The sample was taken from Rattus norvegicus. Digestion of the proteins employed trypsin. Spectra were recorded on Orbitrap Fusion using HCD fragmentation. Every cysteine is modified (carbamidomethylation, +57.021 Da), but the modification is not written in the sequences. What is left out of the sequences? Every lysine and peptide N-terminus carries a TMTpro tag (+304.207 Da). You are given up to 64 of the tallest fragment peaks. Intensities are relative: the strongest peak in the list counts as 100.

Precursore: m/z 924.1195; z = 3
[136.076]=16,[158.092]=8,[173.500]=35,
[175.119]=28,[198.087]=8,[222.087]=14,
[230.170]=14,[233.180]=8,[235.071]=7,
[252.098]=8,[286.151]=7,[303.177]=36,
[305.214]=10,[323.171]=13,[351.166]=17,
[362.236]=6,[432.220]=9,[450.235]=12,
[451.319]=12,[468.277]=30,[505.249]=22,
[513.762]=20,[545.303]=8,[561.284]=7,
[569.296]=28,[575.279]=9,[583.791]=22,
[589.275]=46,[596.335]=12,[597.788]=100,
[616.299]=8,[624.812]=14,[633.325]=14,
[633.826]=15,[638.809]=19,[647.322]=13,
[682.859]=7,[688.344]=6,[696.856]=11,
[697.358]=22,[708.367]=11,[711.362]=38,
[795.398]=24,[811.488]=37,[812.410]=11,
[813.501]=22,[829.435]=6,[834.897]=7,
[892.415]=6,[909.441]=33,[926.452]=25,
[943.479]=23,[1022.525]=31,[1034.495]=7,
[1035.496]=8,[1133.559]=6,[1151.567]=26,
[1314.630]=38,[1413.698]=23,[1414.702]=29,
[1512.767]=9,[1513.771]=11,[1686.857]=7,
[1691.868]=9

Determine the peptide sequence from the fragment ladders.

Precursor (3+) at m/z 924.1195: neutral mass 2769.337 Da.

y series | from C-terminus | start H2O + H+ (19.018):
y1 175.119: +156.101 = R
y2 303.177: +128.058 = Q
y3 432.220: +129.043 = E
y4 545.303: +113.083 = L/I
y5 708.367: +163.064 = Y
y6 795.398: +87.031 = S
y7 909.441: +114.043 = N
y8 1022.525: +113.084 = L/I
y9 1151.567: +129.042 = E
y10 1314.630: +163.063 = Y
y11 1413.698: +99.068 = V
y12 1512.767: +99.069 = V
Going from the last y ion to the whole peptide (MH+): 1257.58 = a stretch of undetermined residues

b series read N-terminus first; origin at a proton (1.007):
b1 468.277: +467.270 = Y with the terminal +304.21
b2 596.335: +128.058 = Q
b3 711.362: +115.027 = D
b4 812.410: +101.048 = T
b5 926.452: +114.042 = N

Given the precursor mass, the b ion at 926.452 and the y ion at 1512.767 break bonds that are 332.13 apart: a stretch of undetermined residues

Together the steps give YQDTN<332.13>VVYELNSYLEQR, with each open stretch written as its mass. Each L may be isoleucine.

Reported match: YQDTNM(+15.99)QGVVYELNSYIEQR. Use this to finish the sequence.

332.13 = M(+15.99)QG (calculated 332.115)
Peptide mass: 2769.324 Da (calculated).

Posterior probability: 90%
Assigned peaks:
immonium Y	136.08
y1-NH3+	158.09
y1+	175.12
y2-NH3+	286.15
y2+	303.18
cleaved tag	305.21
y3+	432.22
b1+	468.28
y4+	545.30
b2+	596.34
y5+	708.37
b3+	711.36
y6+	795.40
b4+	812.41
y7-NH3+	892.42
y7+	909.44
b5+	926.45
y8+	1022.53
y9-H2O+	1133.56
y9+	1151.57
y10+	1314.63
y11+	1413.70
y11+ isotope	1414.70
y12+	1512.77
y12+ isotope	1513.77